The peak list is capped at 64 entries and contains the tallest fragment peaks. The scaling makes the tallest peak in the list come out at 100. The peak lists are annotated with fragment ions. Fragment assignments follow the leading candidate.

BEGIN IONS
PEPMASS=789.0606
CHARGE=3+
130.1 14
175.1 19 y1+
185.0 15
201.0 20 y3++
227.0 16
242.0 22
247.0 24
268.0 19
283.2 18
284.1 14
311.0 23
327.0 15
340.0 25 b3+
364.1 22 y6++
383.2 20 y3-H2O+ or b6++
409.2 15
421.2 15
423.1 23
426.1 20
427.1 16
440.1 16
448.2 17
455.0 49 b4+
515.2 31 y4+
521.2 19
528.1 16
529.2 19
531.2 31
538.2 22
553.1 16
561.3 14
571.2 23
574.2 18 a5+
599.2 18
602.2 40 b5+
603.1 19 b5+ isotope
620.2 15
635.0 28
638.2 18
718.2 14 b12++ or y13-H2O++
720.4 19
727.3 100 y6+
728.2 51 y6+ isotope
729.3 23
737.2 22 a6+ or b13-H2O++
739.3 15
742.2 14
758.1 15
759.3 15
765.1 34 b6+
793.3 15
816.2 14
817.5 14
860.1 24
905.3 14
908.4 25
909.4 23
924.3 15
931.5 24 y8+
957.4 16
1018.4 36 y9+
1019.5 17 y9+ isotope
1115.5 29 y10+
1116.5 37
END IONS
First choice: (pyro)-QPMDFYFKPIPSGFPDNILR - near certain
Formula: C113H161N25O29S
Theoretical neutral mass: 2364.1613 Da
Mass error: -0.6 ppm
Backbone bonds with an ion: 11 of 19
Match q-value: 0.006
Protein's organism: Trichodesmium erythraeum
Order not shown by the fragments: Q1-M3, F7-I10, G13-F14, P15-D16

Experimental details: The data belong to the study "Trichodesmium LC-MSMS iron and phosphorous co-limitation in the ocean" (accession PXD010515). Species of origin: Trichodesmium erythraeum IMS101. Conditions of this sample: strain: IMS101. enzyme=trypsin. Spectra were acquired on Orbitrap Fusion. Fragment tolerance: 0.5 m/z.